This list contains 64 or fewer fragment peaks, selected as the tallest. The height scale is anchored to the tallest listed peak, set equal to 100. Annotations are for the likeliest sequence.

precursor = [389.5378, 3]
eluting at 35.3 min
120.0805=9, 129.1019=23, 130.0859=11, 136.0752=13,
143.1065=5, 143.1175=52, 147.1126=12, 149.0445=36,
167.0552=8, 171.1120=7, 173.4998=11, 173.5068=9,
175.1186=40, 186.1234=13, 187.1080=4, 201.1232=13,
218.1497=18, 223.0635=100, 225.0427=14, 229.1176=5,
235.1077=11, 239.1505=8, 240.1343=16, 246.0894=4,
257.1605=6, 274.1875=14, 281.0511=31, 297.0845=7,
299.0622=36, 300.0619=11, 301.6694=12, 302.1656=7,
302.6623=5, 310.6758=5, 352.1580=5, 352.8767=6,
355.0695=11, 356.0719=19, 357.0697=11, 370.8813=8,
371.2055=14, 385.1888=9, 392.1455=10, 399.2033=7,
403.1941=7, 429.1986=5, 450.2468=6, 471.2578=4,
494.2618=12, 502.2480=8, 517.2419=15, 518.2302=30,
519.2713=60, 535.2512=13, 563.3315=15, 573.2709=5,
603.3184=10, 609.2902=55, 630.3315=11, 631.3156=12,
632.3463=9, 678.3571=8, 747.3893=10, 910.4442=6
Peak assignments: 175.1186 y1+ +R, 274.1875 y2+ +V, 519.2713 y4+ +MN, 910.4442 y7+ +YDI, 257.1605 b2+ +QK, 535.2512 b4+ +YD, 371.2055 y3-NH3+, 502.2480 y4-NH3+, 239.1505 b2-H2O+, 240.1343 b2-NH3+, 120.0805 b2-H2O++, 403.1941 b3-NH3+, 517.2419 b4-H2O+, 136.0752 imm. Y
Best candidate: QKYDIMNVR
Conf.: very strong
Formula: C50H83N15O15S | Theoretical neutral mass: 1165.5914 Da | Precursor mass error: +0.2 ppm | Backbone bonds with an ion: 5 of 8 | Protein: Troponin T, fast skeletal muscle (tnnt3, Q75NH3)

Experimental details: Species of origin: Sus scrofa. Sample conditions: material: vocal fold; treatment: native (not decellularized). Enzyme used for proteolysis: trypsin. Tandem mass spectra were obtained on Orbitrap Fusion.